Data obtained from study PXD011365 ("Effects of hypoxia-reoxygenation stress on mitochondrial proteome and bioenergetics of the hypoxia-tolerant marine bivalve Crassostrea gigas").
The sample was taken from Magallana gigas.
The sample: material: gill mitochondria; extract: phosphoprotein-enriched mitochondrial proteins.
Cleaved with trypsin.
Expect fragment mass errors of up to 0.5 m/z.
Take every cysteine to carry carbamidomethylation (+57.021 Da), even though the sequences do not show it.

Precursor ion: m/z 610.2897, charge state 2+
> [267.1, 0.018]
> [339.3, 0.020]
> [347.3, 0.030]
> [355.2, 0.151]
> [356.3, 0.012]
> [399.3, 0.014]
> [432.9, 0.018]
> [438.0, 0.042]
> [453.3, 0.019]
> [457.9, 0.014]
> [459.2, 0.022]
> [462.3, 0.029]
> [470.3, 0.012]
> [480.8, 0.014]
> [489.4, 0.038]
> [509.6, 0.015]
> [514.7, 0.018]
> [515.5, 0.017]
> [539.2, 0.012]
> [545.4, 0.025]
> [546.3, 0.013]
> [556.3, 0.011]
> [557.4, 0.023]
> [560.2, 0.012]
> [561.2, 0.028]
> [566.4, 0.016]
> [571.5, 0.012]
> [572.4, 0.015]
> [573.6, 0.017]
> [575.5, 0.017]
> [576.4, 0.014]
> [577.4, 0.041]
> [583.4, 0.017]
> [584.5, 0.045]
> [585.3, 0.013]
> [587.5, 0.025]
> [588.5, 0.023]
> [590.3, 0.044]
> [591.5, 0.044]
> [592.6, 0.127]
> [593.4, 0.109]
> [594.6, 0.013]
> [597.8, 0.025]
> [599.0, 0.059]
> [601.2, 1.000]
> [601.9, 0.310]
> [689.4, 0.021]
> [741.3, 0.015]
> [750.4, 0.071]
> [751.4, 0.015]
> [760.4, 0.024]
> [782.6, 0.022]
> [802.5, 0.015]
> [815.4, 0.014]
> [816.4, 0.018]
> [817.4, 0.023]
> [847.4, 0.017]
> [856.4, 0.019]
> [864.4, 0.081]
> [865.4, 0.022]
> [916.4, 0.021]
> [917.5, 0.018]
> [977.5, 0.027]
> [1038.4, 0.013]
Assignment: QNLNCQDSLK - confident, 99%
Molecular formula: C48H82N16O19S
Calculated mass: 1218.5663 Da
Backbone bonds with an ion: 6 of 9
Peak assignments:
y3+	347.3
y4+	462.3
y8++	489.4
y5+	590.3
precursor-H2O++	601.2
y6+	750.4
y6+ 13C	751.4
y7+	864.4
y7+ 13C	865.4
y8+	977.5